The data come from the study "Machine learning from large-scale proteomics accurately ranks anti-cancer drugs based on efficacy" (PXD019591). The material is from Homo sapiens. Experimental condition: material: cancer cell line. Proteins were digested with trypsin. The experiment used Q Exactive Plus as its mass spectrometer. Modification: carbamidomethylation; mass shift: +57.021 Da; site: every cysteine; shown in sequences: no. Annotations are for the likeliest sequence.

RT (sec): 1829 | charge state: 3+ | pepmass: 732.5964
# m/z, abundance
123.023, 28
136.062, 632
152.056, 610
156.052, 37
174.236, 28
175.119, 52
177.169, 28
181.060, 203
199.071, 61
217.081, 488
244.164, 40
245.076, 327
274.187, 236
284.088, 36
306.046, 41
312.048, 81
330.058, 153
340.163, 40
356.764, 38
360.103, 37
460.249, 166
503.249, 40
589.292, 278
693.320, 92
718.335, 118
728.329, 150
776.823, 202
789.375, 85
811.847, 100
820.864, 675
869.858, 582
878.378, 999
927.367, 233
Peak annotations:
y1 175.119
y2 274.187
y4 460.249
y5 589.292
y6 718.335
y7 789.375
b2 245.076
b3 360.103
y13-H3PO4(2+) 693.320
y14-H3PO4(2+) 776.823
y16-H3PO4(2+) 869.858
y17-H3PO4(2+) 927.367
a2 217.081
Peptide matches:
1. DEDGES[Phospho]GGQRS[Phospho]EAEEGEVR (0.99)
Mass error: -0.7 ppm
Matched intensity: 42%
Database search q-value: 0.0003